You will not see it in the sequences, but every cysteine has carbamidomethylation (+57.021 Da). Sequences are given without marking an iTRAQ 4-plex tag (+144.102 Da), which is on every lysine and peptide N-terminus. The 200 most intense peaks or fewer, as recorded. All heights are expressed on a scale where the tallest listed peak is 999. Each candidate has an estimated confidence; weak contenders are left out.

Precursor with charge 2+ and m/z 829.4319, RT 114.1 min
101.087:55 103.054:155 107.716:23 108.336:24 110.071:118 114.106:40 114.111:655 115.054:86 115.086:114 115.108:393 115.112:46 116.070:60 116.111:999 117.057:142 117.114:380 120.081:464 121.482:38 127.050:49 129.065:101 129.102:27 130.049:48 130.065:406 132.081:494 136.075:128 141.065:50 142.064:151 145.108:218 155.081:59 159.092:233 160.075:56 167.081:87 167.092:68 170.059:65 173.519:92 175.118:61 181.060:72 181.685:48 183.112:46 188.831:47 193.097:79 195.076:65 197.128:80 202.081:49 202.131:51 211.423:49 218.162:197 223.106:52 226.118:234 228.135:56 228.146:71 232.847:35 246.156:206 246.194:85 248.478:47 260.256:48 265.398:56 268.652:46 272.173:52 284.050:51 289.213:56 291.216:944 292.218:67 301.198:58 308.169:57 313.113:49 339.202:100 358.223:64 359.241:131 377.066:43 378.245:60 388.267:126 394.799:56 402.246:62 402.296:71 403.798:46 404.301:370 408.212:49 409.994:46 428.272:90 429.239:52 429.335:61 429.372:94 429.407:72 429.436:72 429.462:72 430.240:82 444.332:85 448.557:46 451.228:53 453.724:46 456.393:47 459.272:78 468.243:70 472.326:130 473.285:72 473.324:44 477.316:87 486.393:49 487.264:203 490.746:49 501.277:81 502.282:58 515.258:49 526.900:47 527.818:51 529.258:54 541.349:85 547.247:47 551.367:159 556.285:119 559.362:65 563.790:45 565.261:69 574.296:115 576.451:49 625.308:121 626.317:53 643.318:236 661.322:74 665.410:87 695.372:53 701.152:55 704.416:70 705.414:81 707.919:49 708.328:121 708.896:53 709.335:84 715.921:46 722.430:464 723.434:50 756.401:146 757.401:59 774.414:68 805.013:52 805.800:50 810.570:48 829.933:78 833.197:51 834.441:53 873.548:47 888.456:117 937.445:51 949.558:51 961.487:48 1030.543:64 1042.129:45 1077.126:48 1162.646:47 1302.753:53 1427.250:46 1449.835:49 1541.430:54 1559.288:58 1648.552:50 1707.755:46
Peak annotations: tag reporter (114.11); tag reporter (114.11); tag reporter (115.11); tag reporter (115.11); tag reporter (116.11); tag reporter (117.11); Imm-F (120.08); Imm-Y (136.08); tag ion (145.11); y1 (175.12); a1 (218.16); b1 (246.16); b2 (359.24); a3 (444.33); y3 (451.23); b3 (472.33); b4-H2O (541.35); b4 (559.36); b5-H2O (704.42); y5 (708.33); y5+i (709.34)
Best hit: TIISYIDEQFER (0.99)
Mods: only the fixed ones
Explained intensity: 28%
Backbone bonds with an ion: 7 of 11
Protein match: Septin-2 (SEPTIN2, Q15019)
Observed mass: 1656.849 Da
Stretches of unproven order: Y5-D7, E8-Q9, F10-E11

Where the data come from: Source organism: Homo sapiens. Sample details: material: brain vessel tissue; groups in itraq mix: control and three intracranial aneurysm subgroups (pooled). Proteolytic enzyme: trypsin. Setup: LTQ Orbitrap, HCD.